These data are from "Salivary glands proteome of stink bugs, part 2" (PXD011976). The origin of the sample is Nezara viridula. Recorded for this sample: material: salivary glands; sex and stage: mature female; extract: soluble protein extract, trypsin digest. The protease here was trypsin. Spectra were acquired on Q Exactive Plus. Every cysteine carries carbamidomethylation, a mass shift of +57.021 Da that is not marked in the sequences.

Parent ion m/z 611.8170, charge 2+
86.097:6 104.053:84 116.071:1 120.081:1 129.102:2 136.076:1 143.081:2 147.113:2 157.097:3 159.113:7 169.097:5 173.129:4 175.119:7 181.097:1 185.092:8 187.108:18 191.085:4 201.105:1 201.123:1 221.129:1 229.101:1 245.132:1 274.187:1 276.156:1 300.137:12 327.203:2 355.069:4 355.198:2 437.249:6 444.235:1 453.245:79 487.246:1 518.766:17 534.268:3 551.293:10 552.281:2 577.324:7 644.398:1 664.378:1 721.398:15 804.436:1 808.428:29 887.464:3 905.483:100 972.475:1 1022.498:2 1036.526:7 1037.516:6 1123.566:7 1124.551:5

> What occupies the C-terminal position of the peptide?
Arginine (R).

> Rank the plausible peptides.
{"VSMPSGINYVR": "near certain"}

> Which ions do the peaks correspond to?
86.097 is Imm-L/I, 104.053 is Imm-M, 136.076 is Imm-Y, 157.097 is int(PS-CO), 159.113 is a2, 169.097 is b2-H2O, 175.119 is y1, 185.092 is int(PS), 187.108 is b2, 201.105 is int(MP-CO), 229.101 is int(MP), 274.187 is y2, 300.137 is b3-H2O, 355.198 is int(PSGI), 437.249 is y3, 444.235 is y8-H2O++, 453.245 is y8++, 518.766 is y9++, 534.268 is y4-NH3, 551.293 is y4, 664.378 is y5, 721.398 is y6, 808.428 is y7, 887.464 is y8-H2O, 905.483 is y8, 1036.526 is y9, 1123.566 is y10